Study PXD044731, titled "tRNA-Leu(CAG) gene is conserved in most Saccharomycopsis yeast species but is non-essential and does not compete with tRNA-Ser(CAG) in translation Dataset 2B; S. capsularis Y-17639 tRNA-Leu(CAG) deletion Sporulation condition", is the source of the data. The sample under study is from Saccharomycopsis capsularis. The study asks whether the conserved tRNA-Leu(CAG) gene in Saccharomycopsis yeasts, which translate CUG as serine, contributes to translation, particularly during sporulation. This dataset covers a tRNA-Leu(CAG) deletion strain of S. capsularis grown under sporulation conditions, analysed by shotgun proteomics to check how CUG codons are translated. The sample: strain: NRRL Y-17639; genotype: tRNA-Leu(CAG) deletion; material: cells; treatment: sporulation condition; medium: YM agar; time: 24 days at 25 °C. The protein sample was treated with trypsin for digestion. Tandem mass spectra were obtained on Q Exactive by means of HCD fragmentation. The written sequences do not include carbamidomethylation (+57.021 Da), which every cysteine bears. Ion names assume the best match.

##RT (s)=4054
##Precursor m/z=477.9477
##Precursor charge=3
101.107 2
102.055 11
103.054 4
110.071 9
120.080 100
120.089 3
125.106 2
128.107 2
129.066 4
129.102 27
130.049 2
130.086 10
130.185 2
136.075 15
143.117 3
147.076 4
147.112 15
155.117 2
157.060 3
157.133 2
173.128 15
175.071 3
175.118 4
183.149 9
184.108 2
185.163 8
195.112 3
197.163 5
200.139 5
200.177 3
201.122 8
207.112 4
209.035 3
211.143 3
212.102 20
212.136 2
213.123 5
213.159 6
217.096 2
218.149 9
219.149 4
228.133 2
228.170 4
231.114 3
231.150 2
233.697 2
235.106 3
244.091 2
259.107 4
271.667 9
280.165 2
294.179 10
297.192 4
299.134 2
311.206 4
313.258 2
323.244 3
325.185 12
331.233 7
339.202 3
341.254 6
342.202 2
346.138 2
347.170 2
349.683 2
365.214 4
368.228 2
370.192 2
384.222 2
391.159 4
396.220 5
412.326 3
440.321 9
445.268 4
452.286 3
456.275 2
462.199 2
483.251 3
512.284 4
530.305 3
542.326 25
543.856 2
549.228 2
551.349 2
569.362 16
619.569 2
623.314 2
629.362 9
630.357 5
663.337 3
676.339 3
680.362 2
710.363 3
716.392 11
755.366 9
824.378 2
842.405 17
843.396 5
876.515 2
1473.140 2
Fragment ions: y1 +K = 147.112, y2 +A = 218.149, y3 +I = 331.233, y5 +PN = 542.326, y5 2+ = 271.667, y6 +S = 629.362, y7 +S = 716.392, b2 +KV = 228.170, b3 +I = 341.254, b4 +V = 440.321, b5 +E = 569.362, y1-H2O = 129.102, y1-NH3 = 130.086, y2-H2O = 200.139, y2-NH3 = 201.122, b2-NH3 = 211.143, b3-H2O = 323.244, b5-H2O = 551.349, a1 = 101.107, a2 = 200.177, a3 = 313.258, a4 = 412.326, internal SS-CO = 147.076, internal SS-H2O = 157.060, internal SS = 175.071, internal PN-CO = 184.108, internal VI-CO = 185.163, internal FS-CO = 207.112, internal PN = 212.102, internal VI = 213.159, internal FS-H2O = 217.096, internal NI = 228.133, internal FS = 235.106, internal SPN = 299.134, internal PNI = 325.185, internal IVE = 342.202, internal PNIA = 396.220, immonium E = 102.055, immonium F = 120.080
Top hit: KVIVEFSSPNIAK
Match probability: 99%
Other possibilities: none close
Formula: C66H110N16O19; Mass error: +5.5 ppm; Backbone bonds with an ion: 10 of 12; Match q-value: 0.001; Protein match: arginine--tRNA ligase (DASC09_018230, A0AAV5QK22)